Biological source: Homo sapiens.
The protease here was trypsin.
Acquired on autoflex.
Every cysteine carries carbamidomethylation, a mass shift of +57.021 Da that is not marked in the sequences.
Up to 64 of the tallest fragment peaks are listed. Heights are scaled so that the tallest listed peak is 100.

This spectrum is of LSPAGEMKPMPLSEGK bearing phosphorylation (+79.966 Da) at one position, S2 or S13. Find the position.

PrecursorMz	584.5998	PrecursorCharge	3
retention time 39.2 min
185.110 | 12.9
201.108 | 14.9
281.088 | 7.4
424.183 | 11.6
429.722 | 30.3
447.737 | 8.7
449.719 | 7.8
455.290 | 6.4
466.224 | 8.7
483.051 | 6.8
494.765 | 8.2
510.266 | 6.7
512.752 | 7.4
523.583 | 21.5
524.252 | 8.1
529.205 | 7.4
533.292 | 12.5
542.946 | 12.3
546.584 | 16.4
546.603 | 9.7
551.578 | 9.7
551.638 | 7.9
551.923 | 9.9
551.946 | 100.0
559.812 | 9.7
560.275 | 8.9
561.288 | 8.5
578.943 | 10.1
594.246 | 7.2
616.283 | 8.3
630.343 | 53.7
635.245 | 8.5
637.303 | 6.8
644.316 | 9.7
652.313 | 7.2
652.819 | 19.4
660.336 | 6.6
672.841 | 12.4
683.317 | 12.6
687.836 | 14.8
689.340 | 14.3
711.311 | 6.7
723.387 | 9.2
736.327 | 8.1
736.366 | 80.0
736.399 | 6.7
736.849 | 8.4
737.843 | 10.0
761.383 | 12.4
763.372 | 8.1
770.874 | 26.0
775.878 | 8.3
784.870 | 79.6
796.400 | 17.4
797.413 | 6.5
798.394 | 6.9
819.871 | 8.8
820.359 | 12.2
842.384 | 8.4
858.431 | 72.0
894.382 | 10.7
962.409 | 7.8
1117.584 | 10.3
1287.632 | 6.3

Modified at S2: LS(ph)PAGEMKPMPLSEGK. For y6 at 630.343, y14(2+) at 736.366 and y8 at 858.431, S2 gives a match and placement on S13 gives none.

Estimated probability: 99%
Interpreted peaks:
  281.088 b2
  429.722 y8(2+)
  512.752 b10-H3PO4(2+)
  533.292 y5
  551.946 prec-H3PO4(3+)
  561.288 b11-H3PO4(2+)
  578.943 prec-NH3(3+)
  630.343 y6
  635.245 b6
  652.313 y12(2+)
  687.836 y13(2+)
  736.366 y14(2+)
  761.383 y7
  770.874 y15-H3PO4(2+)
  796.400 b8-H3PO4
  819.871 y15(2+)
  858.431 y8
  894.382 b8
  1117.584 y10